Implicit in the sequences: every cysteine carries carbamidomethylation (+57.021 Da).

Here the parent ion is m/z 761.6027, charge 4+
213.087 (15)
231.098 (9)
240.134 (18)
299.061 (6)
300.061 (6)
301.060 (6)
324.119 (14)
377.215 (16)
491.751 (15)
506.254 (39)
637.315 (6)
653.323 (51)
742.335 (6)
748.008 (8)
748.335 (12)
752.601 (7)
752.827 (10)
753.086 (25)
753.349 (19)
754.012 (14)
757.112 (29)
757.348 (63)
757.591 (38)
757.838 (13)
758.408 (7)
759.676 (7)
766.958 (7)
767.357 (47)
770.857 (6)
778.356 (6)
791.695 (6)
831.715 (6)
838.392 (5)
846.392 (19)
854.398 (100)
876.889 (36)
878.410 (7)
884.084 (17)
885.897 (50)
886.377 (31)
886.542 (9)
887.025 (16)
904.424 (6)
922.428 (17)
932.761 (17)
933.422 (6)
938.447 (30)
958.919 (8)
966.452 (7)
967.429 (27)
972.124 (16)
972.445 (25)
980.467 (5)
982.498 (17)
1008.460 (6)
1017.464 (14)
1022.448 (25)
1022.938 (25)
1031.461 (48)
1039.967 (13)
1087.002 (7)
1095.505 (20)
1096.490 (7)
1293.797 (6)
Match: ETYLSRGDSSSSQRTDYQKSNFETTR
Match probability: 99%
Other candidates: none
PTMs: none
Elemental formula: C125H195N39O50
Calculated mass: 3042.3915 Da
Mass error: -3.2 ppm
Explained intensity: 65%
Protein match: Multimerin-1 (MMRN1, Q13201)
Location: 181-206
Taxon: Homo sapiens
Peak identities: 213.087 is b(2)-H2O | 231.098 is b(2) | 377.215 is y(3) | 491.751 is y(8)++ | 506.254 is y(4) | 637.315 is y(10)++ | 653.323 is y(5) | 757.112 is p-H2O++++ | 757.348 is p-NH3++++ | 759.676 is b(20)+++ | 767.357 is y(6) | 846.392 is y(22)+++ | 854.398 is y(7) | 876.889 is b(16)-H2O++ | 884.084 is y(23)+++ | 885.897 is b(16)++ | 904.424 is b(8)-H2O | 922.428 is b(8) | 938.447 is y(24)+++ | 958.919 is b(17)-NH3++ | 967.429 is b(17)++ | 972.124 is y(25)+++ | 982.498 is y(8) | 1022.448 is b(18)-H2O++ | 1022.938 is b(18)-NH3++ | 1031.461 is b(18)++ | 1087.002 is b(19)-NH3++ | 1095.505 is b(19)++ | 1096.490 is b(10)

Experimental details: The sample was prepared from Homo sapiens. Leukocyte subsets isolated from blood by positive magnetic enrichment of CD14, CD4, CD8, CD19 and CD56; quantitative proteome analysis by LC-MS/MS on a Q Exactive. The sample: clinical group: rheumatoid arthritis; material: CD14+ monocytes; method: LC-MS/MS Q Exactive. Proteolysis: trypsin. Fragmentation used: HCD.